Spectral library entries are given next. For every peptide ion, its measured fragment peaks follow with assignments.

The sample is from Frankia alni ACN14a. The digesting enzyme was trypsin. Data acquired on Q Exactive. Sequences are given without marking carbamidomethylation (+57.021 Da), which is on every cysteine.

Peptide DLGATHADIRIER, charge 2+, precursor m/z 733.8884
(110.072, 24.9) <immonium H>
(112.087, 4.4) <immonium R-NH3>
(129.102, 24.2)
(133.043, 6.8)
(157.133, 4.9)
(158.092, 4.5) <y1-NH3>
(171.111, 4.1)
(171.150, 20.2)
(173.128, 15.0)
(175.105, 4.0)
(175.119, 65.6) <y1>
(199.145, 13.6)
(201.123, 15.3) <a2>
(229.118, 4.4) <b2>
(230.114, 3.8) <int(GAT)>
(268.165, 15.5)
(286.140, 13.0) <b3>
(286.176, 12.8)
(305.180, 5.5)
(466.270, 3.9)
(468.268, 19.3)
(505.272, 17.5) <y8^2>
(512.318, 4.3) <int(IRIE)>
(530.785, 4.2)
(535.253, 4.2)
(555.808, 6.4) <y9^2>
(595.280, 5.5) <b6>
(611.821, 4.2)
(619.834, 13.5) <y11^2>
(634.176, 3.9)
(635.319, 12.6)
(637.824, 4.0) <b12-H2O^2>
(654.335, 5.3)
(666.326, 5.3) <b7>
(667.360, 4.1) <y12-H2O^2>
(676.376, 100.0) <y12^2>
(686.433, 39.9) <y5>
(703.872, 5.5)
(712.877, 7.1)
(715.366, 4.2)
(716.370, 14.1)
(724.888, 16.7) <precursor-H2O^2>
(725.377, 67.7) <precursor-NH3^2>
(769.387, 12.6)
(781.346, 33.4) <b8>
(826.417, 13.3)
(855.468, 4.0) <y7-NH3>
(897.448, 13.3)
(930.427, 4.8)
(1009.555, 3.8) <y8>
(1012.491, 6.3)
(1069.503, 39.5)
(1269.626, 21.4)
(1292.664, 18.6) <b12>
(1310.665, 4.0)
How sure: 99%

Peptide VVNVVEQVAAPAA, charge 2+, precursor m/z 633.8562
(101.071, 7.3) <immonium Q>
(104.053, 2.5)
(110.072, 4.3)
(120.081, 5.1)
(129.102, 6.5)
(130.065, 34.5)
(136.076, 8.4)
(141.102, 20.8)
(157.134, 7.2)
(159.092, 15.2)
(161.092, 5.5) <y2>
(169.097, 56.5)
(170.060, 5.8)
(171.114, 3.0)
(171.149, 10.7) <a2>
(175.119, 7.1)
(185.129, 5.9)
(185.165, 7.3)
(186.124, 3.8)
(199.144, 9.7) <b2>
(199.179, 3.2)
(213.160, 4.7)
(214.119, 6.5)
(227.104, 2.8)
(228.134, 2.5)
(240.134, 7.3) <y3-H2O>
(242.151, 3.6) <int(VAA)>
(258.145, 100.0) <y3>
(272.171, 2.7)
(313.187, 24.2) <b3>
(329.182, 10.2) <y4>
(339.165, 2.9) <int(VEQ-H2O)>
(341.220, 2.6)
(357.176, 5.9) <int(VEQ)>
(384.265, 5.8)
(410.197, 2.4)
(412.255, 17.4) <b4>
(434.252, 2.8)
(438.281, 2.9)
(442.228, 2.5) <int(NVVE)>
(456.252, 2.7)
(482.257, 3.5)
(511.324, 5.7) <b5>
(527.280, 2.4)
(541.302, 2.8)
(598.321, 2.9)
(618.325, 3.9)
(623.319, 3.8)
(640.370, 3.6) <b6>
(652.330, 2.5)
(669.356, 4.9)
(733.347, 6.2)
(740.395, 3.2)
(743.393, 9.0)
(751.401, 3.1) <b7-NH3>
(763.373, 4.7)
(768.425, 9.5) <b7>
(811.432, 2.5)
(839.456, 4.0)
(844.938, 4.1)
(856.452, 6.0)
(867.494, 6.2) <b8>
(938.524, 3.9) <b9>
(1009.559, 2.5) <b10>
How sure: 99%

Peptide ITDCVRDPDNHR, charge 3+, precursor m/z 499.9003
(110.072, 6.8) <immonium H>
(112.087, 1.5) <immonium R-NH3>
(125.107, 1.2)
(133.043, 1.5) <immonium C(cam)>
(141.102, 2.2)
(142.123, 12.7)
(152.107, 3.2)
(158.092, 3.0) <y1-NH3>
(169.133, 1.5)
(175.103, 1.2)
(175.119, 24.4) <y1>
(187.144, 23.4) <a2>
(195.088, 3.4)
(215.139, 10.0) <b2>
(215.377, 3.0)
(276.065, 2.5) <int(DC)>
(304.161, 1.3)
(312.176, 3.8) <y2>
(319.653, 6.5) <y5^2>
(324.143, 1.1)
(342.153, 1.1)
(409.194, 2.7) <y3-NH3>
(426.158, 1.1)
(426.221, 28.4) <y3>
(455.215, 2.9) <y7^2>
(485.184, 1.5)
(504.754, 4.7) <y8^2>
(531.232, 7.0) <int(DCVR)>
(537.246, 3.1)
(541.241, 1.1) <y4>
(554.753, 1.1)
(576.256, 2.8) <y9-NH3^2>
(576.756, 3.2) <y9-NH3^2+i>
(584.662, 1.4)
(584.767, 36.2) <y9^2>
(612.265, 1.1)
(620.286, 2.5) <y5-H2O>
(621.276, 4.4) <y5-NH3>
(632.278, 1.2)
(633.272, 2.6) <y10-H2O^2>
(633.769, 6.9) <y10-NH3^2>
(638.301, 50.8) <y5>
(642.281, 55.4) <y10^2>
(646.262, 12.6)
(664.809, 2.4)
(670.793, 2.9)
(675.305, 2.9)
(675.782, 1.1)
(683.802, 6.8) <y11-H2O^2>
(684.297, 14.2) <y11-NH3^2>
(685.287, 1.3)
(692.805, 100.0) <y11^2>
(694.299, 1.1)
(697.797, 6.1)
(743.308, 3.4)
(747.163, 1.3)
(747.308, 22.3)
(753.326, 3.5) <y6>
(858.342, 6.3)
(860.382, 2.6) <b7>
(959.390, 9.3)
(1073.435, 1.1)
(1109.442, 2.5)
(1210.488, 3.6)
How sure: 99%